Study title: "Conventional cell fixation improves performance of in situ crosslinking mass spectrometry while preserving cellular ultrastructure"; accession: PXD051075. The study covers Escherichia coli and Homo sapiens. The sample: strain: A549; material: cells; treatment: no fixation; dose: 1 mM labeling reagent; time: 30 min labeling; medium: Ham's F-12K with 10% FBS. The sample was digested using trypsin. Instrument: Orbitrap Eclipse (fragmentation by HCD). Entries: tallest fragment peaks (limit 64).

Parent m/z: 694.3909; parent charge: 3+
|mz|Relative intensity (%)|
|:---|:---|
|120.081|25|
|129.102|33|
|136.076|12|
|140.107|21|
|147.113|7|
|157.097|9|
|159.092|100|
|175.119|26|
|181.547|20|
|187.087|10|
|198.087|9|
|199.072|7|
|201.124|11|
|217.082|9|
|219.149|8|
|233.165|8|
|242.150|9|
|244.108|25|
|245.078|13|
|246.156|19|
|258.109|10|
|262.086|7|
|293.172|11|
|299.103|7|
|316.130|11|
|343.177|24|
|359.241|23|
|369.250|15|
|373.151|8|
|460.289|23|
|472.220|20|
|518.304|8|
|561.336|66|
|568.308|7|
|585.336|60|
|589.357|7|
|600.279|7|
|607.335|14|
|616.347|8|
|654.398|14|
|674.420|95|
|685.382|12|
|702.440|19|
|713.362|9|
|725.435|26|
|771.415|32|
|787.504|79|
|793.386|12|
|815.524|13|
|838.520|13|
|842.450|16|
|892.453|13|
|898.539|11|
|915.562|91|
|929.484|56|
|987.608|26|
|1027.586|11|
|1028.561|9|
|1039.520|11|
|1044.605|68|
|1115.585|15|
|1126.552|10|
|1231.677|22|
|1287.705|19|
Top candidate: LAK(prop)WVAIQSVSAWPEK(prop)R
Confidence: 90%
Could also be: none
Cleavages seen: 12 of 16
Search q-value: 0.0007
Protein's organism: Homo sapiens
Neutral mass: 2080.151 Da
Stretches of unproven order: L1-K3, W4-V5, P14-E15
Ions assigned: 175.119 -> y1, 359.241 -> y2, 585.336 -> y4, 293.172 -> y4++, 771.415 -> y5, 842.450 -> y6, 929.484 -> y7, 1028.561 -> y8, 1115.585 -> y9, 369.250 -> b3, 654.398 -> b5, 725.435 -> b6, 838.520 -> b7, 568.308 -> y4-NH3, 518.304 -> b9-H2O++, 159.092 -> imm. W